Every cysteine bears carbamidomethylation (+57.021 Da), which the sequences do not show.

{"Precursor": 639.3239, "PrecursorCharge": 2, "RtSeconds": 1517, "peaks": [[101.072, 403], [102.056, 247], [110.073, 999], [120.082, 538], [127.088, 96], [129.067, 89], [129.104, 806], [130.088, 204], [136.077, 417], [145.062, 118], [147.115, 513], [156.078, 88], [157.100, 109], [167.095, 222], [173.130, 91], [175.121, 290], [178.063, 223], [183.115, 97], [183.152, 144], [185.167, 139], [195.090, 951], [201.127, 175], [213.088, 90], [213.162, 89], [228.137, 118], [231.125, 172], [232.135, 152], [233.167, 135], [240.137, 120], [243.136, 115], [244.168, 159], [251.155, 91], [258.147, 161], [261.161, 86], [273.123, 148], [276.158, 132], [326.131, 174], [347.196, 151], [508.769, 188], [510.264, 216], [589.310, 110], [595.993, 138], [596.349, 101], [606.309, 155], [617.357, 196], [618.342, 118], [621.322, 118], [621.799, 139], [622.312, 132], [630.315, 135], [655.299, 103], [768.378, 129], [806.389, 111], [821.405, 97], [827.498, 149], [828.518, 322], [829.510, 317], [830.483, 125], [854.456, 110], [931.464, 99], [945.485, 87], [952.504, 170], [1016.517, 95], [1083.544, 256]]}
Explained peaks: 102.056 -> imm(E), 110.073 -> imm(H), 129.104 -> y1-18, 130.088 -> y1-17, 136.077 -> imm(Y), 147.115 -> y1, 167.095 -> a2, 195.090 -> b2, 258.147 -> y2-18, 276.158 -> y2, 326.131 -> b3, 347.196 -> y3, 510.264 -> y4, 606.309 -> y5-17, 630.315 -> p-18^2, 655.299 -> b6, 768.378 -> b7, 952.504 -> y8, 1083.544 -> y9
Peptide: GHMTDLIYAEK
Reliability: 99%
Modified residues: none; Calculated monoisotopic mass: 1276.6122 Da; Precursor mass error: +16.5 ppm; Backbone bonds with an ion: 7 of 10; From protein: Prolyl 4-hydroxylase subunit alpha-2 (P4HA2, O15460); Species: Homo sapiens; Measured neutral mass: 1276.633 Da; Termini: one end was not made by the enzyme

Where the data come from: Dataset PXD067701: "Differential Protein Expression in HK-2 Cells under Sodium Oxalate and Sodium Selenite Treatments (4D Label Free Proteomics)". The biological source of the sample is Homo sapiens. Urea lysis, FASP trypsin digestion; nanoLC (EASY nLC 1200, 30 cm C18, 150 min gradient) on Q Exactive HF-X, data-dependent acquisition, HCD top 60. Sample conditions: strain: HK-2; material: cells; treatment: sodium oxalate. Digestion: trypsin. Spectra were acquired by HCD fragmentation.